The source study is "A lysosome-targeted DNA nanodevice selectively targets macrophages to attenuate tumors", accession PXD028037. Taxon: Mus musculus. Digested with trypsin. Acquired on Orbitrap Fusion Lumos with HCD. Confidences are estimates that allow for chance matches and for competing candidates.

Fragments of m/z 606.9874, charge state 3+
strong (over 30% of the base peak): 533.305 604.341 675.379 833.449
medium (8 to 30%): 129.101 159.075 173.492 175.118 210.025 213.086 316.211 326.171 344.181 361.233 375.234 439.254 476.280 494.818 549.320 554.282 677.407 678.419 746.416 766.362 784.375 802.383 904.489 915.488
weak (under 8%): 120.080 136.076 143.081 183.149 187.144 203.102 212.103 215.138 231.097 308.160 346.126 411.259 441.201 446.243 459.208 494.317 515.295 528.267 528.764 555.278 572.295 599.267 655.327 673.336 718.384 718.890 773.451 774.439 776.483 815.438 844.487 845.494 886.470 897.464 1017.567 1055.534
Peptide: ETLLDTELASAAAGTSLR - almost certain
Formula: C76H131N21O30 | Precursor mass error: +1.8 ppm | Bonds covered: 14 of 17 | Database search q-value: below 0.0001 | Source protein: FK506-binding protein 15 (Fkbp15, Q6P9Q6) | Organism: Mus musculus | Precursor neutral mass: 1817.940 Da
Peak annotations:
y(1) 175.118
y(3) 375.234
y(4) 476.280
y(5) 533.305
y(6) 604.341
y(7) 675.379
y(8) 746.416
y(9) 833.449
y(10) 904.489
y(11) 1017.567
b(2) 231.097
b(3) 344.181
b(5) 572.295
b(6) 673.336
b(7) 802.383
y(5)-H2O 515.295
y(9)-H2O 815.438
y(10)-H2O 886.470
b(2)-H2O 213.086
b(3)-H2O 326.171
b(4)-H2O 439.254
b(5)-H2O 554.282
b(6)-H2O 655.327
b(7)-H2O 784.375
b(8)-H2O 897.464
b(10)-H2O 1055.534
a(2) 203.102
internal AA 143.081
internal AS 159.075
internal TL-CO 187.144
internal TL 215.138
internal DTE 346.126
internal LDTE 459.208